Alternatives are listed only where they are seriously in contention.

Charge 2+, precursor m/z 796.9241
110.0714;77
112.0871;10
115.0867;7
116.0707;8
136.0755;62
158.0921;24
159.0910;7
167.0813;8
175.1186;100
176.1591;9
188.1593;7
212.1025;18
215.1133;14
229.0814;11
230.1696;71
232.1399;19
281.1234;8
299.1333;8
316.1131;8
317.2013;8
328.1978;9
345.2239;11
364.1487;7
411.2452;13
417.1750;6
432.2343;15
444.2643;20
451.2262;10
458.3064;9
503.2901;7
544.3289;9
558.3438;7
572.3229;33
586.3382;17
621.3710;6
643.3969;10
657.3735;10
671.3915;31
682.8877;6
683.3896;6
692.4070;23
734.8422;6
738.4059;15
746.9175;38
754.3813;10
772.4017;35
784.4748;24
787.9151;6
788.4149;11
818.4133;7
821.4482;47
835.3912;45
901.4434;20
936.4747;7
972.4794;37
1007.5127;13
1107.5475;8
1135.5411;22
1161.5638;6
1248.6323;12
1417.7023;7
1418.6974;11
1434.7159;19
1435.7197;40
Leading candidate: (+229.16)-QK(+100.02)ADEAYLIGR (prob. 90%)
Cleavages seen: 9 of 10; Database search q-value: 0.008
Interpreted peaks:
112.09 → imm. R-NH3
136.08 → imm. Y
158.09 → y1-NH3
175.12 → y1
215.11 → y2-NH3
230.17 → tag ion
232.14 → y2
316.11 → internal ADE
328.20 → y3-NH3
345.22 → y3
364.15 → internal EAY
451.23 → b5(2+)
458.31 → y4
558.34 → a2
586.34 → b2
621.37 → y5
657.37 → b3
692.41 → y6
772.40 → b4
787.92 → precursor-H2O(2+)
788.41 → precursor-NH3(2+)
821.45 → y7
901.44 → b5
936.47 → y8
972.48 → b6
1007.51 → y9
1107.55 → a7
1135.54 → b7
1248.63 → b8

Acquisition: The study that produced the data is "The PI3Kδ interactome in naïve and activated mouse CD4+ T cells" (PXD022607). Species of origin: Mus musculus. The peptides come from proteins digested with trypsin. Recorded with HCD fragmentation (instrument: Q Exactive Plus).